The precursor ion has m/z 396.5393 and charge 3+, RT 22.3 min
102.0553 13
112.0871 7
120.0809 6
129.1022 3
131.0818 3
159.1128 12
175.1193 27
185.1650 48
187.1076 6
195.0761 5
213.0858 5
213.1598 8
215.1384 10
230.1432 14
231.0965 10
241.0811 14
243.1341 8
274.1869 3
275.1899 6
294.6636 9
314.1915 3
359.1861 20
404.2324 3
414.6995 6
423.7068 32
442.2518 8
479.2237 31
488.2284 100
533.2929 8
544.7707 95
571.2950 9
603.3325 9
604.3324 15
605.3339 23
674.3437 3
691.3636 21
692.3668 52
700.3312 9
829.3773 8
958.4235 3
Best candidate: VLEEEEQRR
Certainty: 99%
PTMs: none | Error: +1.6 ppm | Explained intensity: 69% | Protein match: Caldesmon (CALD1, Q05682)
Matched peaks: 102.0553 (Imm-E), 112.0871 (Imm-R-NH3), 175.1193 (y1), 185.1650 (a2), 213.1598 (b2), 215.1384 (int LE-CO), 230.1432 (y3 2+), 243.1341 (int LE), 294.6636 (y4 2+), 314.1915 (y2-NH3), 359.1861 (y5 2+), 414.6995 (y6-H2O 2+), 423.7068 (y6 2+), 442.2518 (y3-NH3), 479.2237 (y7-H2O 2+), 488.2284 (y7 2+), 544.7707 (y8 2+), 571.2950 (y4-NH3), 700.3312 (y5-NH3), 829.3773 (y6-NH3), 958.4235 (y7-NH3)

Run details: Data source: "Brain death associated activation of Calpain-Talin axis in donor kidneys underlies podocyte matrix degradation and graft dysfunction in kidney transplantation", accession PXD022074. The sample analysed here came from Homo sapiens. Sample details: run type: fraction series; material: kidney cortex biopsy, pooled; fraction: gel slice 10. The digesting enzyme was trypsin. MS used: Q Exactive HF.